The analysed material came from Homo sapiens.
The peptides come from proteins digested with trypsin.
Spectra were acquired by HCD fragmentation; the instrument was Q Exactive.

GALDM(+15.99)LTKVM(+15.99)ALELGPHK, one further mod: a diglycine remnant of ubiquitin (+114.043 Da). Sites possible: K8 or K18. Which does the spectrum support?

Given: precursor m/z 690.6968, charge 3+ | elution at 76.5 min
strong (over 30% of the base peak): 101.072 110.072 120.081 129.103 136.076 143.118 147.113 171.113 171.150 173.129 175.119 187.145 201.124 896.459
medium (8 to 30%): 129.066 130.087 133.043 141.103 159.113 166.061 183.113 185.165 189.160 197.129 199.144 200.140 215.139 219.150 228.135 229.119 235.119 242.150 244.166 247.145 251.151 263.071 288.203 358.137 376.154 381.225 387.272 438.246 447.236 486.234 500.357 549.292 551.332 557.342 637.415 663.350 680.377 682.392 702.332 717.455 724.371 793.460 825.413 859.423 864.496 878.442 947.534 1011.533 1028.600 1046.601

The position is K8, as in GALDM(+15.99)LTK(+114.04)VM(+15.99)ALELGPHK. What is seen for y1 at 147.113, y4 at 438.246 and y7 at 793.460 fits K8 and does not fit K18.

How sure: 99%
Ion assignments: 101.07 -> a2, 110.07 -> imm H, 129.07 -> b2, 129.10 -> y1-H2O, 130.09 -> y1-NH3, 147.11 -> y1, 242.15 -> b3, 376.15 -> internal LDM(+15.99), 381.23 -> y3, 438.25 -> y4, 551.33 -> y5, 663.35 -> y6-NH3, 680.38 -> y6, 793.46 -> y7, 864.50 -> y8, 947.53 -> y9-CH4SO, 1011.53 -> y9, 1046.60 -> y10-CH4SO